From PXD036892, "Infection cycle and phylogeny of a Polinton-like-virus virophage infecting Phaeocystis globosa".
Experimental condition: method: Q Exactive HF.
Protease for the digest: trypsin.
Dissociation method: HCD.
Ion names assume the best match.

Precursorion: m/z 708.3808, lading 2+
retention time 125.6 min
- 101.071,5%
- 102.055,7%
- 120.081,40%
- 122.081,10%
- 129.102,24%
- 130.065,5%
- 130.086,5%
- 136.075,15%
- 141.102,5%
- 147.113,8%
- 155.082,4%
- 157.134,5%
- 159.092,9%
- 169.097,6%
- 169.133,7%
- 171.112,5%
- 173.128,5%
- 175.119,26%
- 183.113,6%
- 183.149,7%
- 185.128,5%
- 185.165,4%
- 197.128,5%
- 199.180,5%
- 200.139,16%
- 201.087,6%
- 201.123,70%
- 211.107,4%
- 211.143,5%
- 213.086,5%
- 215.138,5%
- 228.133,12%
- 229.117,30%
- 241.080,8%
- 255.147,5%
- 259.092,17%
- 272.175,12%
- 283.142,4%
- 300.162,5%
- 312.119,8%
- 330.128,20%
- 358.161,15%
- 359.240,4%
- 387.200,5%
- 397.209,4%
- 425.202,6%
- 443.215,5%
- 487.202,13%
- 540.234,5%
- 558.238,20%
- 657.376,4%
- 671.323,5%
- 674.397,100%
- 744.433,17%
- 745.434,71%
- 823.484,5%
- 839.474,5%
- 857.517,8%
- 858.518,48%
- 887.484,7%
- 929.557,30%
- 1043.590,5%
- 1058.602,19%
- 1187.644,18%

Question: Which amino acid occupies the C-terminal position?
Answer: Arginine (R)

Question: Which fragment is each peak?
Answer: 102.055 [E immonium], 120.081 [F immonium], 141.102 [internal AP-CO], 157.134 [internal AL-CO], 169.097 [internal AP], 175.119 [y1], 185.128 [internal AL], 201.087 [internal EA], 201.123 [a2], 211.107 [b2-H2O], 229.117 [b2], 241.080 [internal EE-H2O], 259.092 [internal EE], 312.119 [internal EEA-H2O], 330.128 [internal EEA], 358.161 [b3], 359.240 [y3], 387.200 [internal APAF], 443.215 [internal IEEA], 487.202 [b4], 540.234 [b5-H2O], 558.238 [b5], 657.376 [y6-NH3], 671.323 [b6], 674.397 [y6], 745.434 [y7], 858.518 [y8], 929.557 [y9], 1058.602 [y10], 1187.644 [y11]

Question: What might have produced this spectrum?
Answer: DIEEALAPAFAIR [0.99]

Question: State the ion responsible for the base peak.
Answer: What appears at m/z 674.397 is y6, namely the last 6 residues (PAFAIR), charge 1+.

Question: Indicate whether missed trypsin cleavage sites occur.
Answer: It has none.